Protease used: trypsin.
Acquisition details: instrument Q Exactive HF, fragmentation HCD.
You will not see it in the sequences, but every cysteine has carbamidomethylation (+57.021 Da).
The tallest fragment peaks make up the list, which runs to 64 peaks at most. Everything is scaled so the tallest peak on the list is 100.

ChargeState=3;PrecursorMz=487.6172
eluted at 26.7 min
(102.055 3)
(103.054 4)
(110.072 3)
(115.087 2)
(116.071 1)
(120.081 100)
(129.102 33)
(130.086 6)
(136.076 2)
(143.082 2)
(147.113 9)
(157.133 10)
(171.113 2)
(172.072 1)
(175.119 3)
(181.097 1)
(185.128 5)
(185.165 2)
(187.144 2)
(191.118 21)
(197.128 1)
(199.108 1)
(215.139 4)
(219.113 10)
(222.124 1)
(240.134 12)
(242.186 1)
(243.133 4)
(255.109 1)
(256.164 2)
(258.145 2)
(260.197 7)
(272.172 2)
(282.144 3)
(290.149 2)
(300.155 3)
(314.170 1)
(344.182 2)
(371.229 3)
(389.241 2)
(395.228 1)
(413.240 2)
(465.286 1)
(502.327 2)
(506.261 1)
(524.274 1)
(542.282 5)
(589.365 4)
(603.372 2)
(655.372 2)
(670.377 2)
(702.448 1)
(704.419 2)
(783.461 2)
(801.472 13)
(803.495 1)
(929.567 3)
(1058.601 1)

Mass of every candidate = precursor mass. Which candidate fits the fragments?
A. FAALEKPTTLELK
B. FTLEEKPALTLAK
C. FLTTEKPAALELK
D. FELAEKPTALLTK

A - FAALEKPTTLELK. Match counts for b and y ions: 12 for A, 1 for B, 5 for C and 1 for D.

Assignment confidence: 99%
Peaks accounted for: {"147.113": "y1", "260.197": "y2", "389.241": "y3", "502.327": "y4", "603.372": "y5", "704.419": "y6", "801.472": "y7", "929.567": "y8", "465.286": "y8(2+)", "1058.601": "y9", "219.113": "b2", "290.149": "b3", "129.102": "y1-H2O", "130.086": "y1-NH3", "242.186": "y2-H2O", "371.229": "y3-H2O", "783.461": "y7-H2O", "191.118": "a2", "115.087": "internal AA-CO", "143.082": "internal AA", "157.133": "internal AL-CO", "171.113": "internal PT-CO", "181.097": "internal PT-H2O", "185.128": "internal AL", "187.144": "internal TL-CO", "197.128": "internal TL-H2O", "199.108": "internal PT", "215.139": "internal TL", "240.134": "internal EK-H2O", "243.133": "internal LE", "256.164": "internal AAL", "258.145": "internal EK", "282.144": "internal PTT-H2O", "300.155": "internal PTT", "314.170": "internal ALE", "344.182": "internal TLE", "413.240": "internal PTTL", "542.282": "internal PTTLE", "102.055": "immonium E", "120.081": "immonium F"}